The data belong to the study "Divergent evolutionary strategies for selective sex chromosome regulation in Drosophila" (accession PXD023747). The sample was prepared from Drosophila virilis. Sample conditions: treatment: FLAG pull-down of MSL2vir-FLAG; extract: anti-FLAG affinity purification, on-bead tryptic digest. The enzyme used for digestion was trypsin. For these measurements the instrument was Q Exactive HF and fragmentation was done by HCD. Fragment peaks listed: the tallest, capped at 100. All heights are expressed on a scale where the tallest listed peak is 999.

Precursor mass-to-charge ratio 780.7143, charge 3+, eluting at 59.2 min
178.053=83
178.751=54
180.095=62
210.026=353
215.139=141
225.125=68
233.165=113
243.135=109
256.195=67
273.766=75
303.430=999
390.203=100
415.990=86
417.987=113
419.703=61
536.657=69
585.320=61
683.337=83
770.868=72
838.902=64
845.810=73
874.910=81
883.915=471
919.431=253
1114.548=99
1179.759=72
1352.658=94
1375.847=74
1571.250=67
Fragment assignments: {"683.337": "y5+", "1114.548": "y9+", "1352.658": "y11+", "770.868": "y13++", "883.915": "y15++", "919.431": "y16++", "243.135": "b2+", "390.203": "b3+", "874.910": "y15-H2O++", "225.125": "b2-H2O+", "215.139": "a2+"}
Best match: ELFIAPEGMHTGQFVYC[Carbamidomethyl]GRK, probability 0.90
Mass error: +0.8 ppm; Explained intensity: 38%; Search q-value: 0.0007; Species: Drosophila virilis; Precursor neutral mass: 2339.121 Da